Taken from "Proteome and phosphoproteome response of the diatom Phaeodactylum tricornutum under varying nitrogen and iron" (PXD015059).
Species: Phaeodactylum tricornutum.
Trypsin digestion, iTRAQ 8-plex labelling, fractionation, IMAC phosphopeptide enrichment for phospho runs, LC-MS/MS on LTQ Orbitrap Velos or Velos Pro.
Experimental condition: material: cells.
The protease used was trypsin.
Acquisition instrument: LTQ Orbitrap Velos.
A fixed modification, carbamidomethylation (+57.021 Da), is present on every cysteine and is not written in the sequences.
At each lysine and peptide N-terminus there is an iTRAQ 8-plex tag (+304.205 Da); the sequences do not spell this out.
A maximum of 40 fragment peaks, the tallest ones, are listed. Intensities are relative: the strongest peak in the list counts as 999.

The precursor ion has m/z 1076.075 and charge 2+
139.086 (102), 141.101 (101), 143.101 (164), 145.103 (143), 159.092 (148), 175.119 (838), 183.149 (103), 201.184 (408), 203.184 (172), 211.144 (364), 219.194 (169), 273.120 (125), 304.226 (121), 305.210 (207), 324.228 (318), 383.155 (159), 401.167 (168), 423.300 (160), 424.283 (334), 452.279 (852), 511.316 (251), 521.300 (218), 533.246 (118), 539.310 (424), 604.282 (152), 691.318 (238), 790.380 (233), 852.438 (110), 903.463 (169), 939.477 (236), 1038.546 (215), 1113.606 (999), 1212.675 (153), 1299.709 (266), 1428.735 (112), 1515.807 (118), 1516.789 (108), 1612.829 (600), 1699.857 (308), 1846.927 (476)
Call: FSPSQ[Deamidated]SVPLIVSAGWDR
ID confidence: confident
Formula: C91[13C]7H151N24[15N]O29; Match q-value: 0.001; Protein: Uncharacterized protein (PHATRDRAFT_28694, B7G365)
Peak assignments:
139.086 102 n/a
141.101 101 n/a
143.101 164 n/a
145.103 143 n/a
159.092 148 imm. W
175.119 838 y1
183.149 103 int(PL-CO)
201.184 408 n/a
203.184 172 n/a
211.144 364 int(PL)
219.194 169 n/a
273.120 125 y2-NH3
304.226 121 n/a
305.210 207 whole tag
324.228 318 int(PLI)
383.155 159 n/a
401.167 168 int(SPSQ[Deamidated])
423.300 160 n/a
424.283 334 a1
452.279 852 b1
511.316 251 a2
521.300 218 b2-H2O
533.246 118 y4
539.310 424 b2
604.282 152 y5
691.318 238 y6
790.380 233 y7
852.438 110 b5
903.463 169 y8
939.477 236 b6
1038.546 215 b7
1113.606 999 y10
1212.675 153 y11
1299.709 266 y12
1428.735 112 y13
1515.807 118 y14
1516.789 108 n/a
1612.829 600 y15
1699.857 308 y16
1846.927 476 n/a